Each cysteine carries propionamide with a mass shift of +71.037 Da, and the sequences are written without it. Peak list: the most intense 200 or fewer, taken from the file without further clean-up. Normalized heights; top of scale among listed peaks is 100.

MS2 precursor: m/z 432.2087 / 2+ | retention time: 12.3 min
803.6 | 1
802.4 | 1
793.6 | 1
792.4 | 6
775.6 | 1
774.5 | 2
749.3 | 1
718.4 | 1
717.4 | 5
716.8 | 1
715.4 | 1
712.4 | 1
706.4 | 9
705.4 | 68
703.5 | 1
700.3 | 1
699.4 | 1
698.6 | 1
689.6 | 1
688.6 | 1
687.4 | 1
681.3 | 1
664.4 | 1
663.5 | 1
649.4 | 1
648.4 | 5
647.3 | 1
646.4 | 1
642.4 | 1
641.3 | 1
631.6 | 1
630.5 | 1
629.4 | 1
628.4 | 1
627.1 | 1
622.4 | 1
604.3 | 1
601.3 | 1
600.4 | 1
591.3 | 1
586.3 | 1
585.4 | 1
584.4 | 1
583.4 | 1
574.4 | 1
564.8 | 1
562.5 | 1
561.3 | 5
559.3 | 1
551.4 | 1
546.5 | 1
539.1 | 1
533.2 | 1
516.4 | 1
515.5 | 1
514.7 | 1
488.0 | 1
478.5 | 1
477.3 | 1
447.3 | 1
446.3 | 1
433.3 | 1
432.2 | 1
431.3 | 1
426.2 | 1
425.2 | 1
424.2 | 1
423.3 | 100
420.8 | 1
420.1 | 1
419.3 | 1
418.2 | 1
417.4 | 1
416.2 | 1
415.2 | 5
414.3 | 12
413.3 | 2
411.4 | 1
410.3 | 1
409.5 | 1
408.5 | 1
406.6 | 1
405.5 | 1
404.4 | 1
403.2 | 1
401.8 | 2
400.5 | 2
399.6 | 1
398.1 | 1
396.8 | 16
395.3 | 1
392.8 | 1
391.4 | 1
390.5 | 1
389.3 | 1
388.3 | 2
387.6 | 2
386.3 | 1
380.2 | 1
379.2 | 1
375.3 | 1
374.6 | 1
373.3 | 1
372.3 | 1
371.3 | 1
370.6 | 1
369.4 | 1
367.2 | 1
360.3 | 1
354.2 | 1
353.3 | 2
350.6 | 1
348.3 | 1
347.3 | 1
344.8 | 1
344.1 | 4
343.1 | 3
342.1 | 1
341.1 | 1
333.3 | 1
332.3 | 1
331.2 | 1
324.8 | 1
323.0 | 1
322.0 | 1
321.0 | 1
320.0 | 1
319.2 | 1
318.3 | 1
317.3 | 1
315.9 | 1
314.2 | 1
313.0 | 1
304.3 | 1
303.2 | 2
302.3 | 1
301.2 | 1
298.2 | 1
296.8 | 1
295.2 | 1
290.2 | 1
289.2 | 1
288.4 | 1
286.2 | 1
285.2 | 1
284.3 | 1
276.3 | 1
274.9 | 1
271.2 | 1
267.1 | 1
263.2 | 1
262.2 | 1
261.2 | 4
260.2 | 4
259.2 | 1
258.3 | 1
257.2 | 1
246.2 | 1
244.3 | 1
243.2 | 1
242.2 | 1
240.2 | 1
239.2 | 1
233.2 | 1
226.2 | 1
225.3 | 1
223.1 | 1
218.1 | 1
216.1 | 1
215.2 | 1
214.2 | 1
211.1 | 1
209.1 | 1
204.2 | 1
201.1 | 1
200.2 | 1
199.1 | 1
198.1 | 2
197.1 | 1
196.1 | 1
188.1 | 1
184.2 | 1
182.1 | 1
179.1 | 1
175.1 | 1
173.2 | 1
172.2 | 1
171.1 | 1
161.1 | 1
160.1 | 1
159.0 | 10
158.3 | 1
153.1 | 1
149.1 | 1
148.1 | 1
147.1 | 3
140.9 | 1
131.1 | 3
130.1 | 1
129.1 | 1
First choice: ASGSDDAIK (high)
PTMs: none
Elemental formula: C34H58N10O16
Share of listed intensity explained: 68%
Protein: Large ribosomal subunit assembly factor BipA (bipA, Q185Q6)
Protein positions: 548-556
Taxon: Clostridioides difficile
Residues the ladder does not order: D5-A7
Peak identities:
147.1  y1
260.2  y2
561.3  y5
648.4  y6
705.4  y7
353.3  y7++
792.4  y8
396.8  y8++
159.0  b2
303.2  b4
717.4  b8
131.1  a2
423.3  p-H2O++
562.5  y5 isotope
649.4  y6 isotope
706.4  y7 isotope
718.4  b8 isotope
793.6  y8 isotope

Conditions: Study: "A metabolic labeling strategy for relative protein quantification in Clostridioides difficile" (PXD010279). The sample was prepared from Clostridioides difficile 630. Experimental condition: strain: 630Δerm; material: cells; extract: cytosolic protein fraction; medium: brain heart infusion (BHI) complex medium; time: late exponential phase; internal standard: 15N-labelled cells grown on 15N-CDCM. Proteins were digested with trypsin. The spectra come from LTQ Orbitrap Velos, and fragmentation was by CID. Low-resolution MS/MS; allow 0.5 m/z on fragment masses.